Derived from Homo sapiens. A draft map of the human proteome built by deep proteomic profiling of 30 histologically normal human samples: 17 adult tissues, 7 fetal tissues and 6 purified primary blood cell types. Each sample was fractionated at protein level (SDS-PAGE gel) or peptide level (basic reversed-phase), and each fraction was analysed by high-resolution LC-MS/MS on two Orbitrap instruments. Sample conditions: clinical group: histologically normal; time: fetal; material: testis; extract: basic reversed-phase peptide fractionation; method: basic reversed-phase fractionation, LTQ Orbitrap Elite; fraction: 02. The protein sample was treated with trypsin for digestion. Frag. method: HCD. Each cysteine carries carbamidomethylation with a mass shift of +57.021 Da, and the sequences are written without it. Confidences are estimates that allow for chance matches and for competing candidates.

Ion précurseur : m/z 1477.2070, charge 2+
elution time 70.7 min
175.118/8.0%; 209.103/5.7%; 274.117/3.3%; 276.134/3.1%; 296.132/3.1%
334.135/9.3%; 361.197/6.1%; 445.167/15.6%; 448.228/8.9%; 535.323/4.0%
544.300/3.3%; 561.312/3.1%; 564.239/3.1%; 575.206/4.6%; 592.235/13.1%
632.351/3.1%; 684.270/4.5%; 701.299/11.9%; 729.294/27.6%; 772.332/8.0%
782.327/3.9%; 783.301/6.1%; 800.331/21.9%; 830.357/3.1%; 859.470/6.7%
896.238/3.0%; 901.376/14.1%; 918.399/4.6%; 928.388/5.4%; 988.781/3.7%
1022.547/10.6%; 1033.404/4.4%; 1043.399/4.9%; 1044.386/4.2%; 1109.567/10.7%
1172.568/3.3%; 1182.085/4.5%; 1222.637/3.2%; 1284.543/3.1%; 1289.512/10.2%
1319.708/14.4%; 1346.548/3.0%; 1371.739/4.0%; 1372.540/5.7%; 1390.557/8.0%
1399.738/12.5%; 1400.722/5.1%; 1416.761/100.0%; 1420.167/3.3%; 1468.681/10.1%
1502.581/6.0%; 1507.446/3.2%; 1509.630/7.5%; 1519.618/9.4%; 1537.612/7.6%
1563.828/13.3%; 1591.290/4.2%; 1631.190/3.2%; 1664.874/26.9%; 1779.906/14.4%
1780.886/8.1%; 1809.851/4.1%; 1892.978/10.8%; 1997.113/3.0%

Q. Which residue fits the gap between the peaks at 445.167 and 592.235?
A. The gap equals 147.068 and corresponds to phenylalanine (F), which has a residue mass of 147.068.

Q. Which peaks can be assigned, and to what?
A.
* 175.118 = y(1) +R
* 361.197 = y(2) +W
* 448.228 = y(3) +S
* 561.312 = y(4) +I
* 632.351 = y(5) +A
* 859.470 = y(7) +LN
* 1022.547 = y(8) +Y
* 1109.567 = y(9) +S
* 1319.708 = y(11) +PI
* 1416.761 = y(12) +P
* 1563.828 = y(13) +F
* 1664.874 = y(14) +T
* 1779.906 = y(15) +D
* 1892.978 = y(16) +L
* 445.167 = b(4)
* 592.235 = b(5) +F
* 729.294 = b(6) +H
* 800.331 = b(7) +A
* 901.376 = b(8) +T
* 1289.512 = b(11) +CLD
* 1390.557 = b(12) +T
* 1399.738 = y(12)-NH3
* 1172.568 = y(20)-H2O^2
* 575.206 = b(5)-NH3
* 782.327 = b(7)-H2O
* 783.301 = b(7)-NH3
* 1043.399 = b(9)-H2O
* 1044.386 = b(9)-NH3
* 1372.540 = b(12)-H2O
* 1519.618 = b(13)-H2O
* 564.239 = a(5)
* 701.299 = a(6)
* 772.332 = a(7)
* 1468.681 = precursor-NH3^2
* 209.103 = int HA
* 274.117 = int SW
* 276.134 = int QF

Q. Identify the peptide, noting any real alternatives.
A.
* DSNQFHATCLDTFPPISYLNAISWR - secure

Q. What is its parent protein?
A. Diphosphomevalonate decarboxylase (MVD, P53602), residues 259 to 283.

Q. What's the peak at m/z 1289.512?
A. Ion: b(11). m/z: 1289.512. Corresponds to the first 11 residues (DSNQFHATCLD), charge 1+.

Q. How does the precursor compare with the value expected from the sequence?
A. Calculated m/z 1477.2005 implies an error of +4.4 ppm.

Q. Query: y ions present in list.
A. y1, y2, y3, y4, y5, y7, y8, y9, y11, y12, y13, y14, y15 and y16.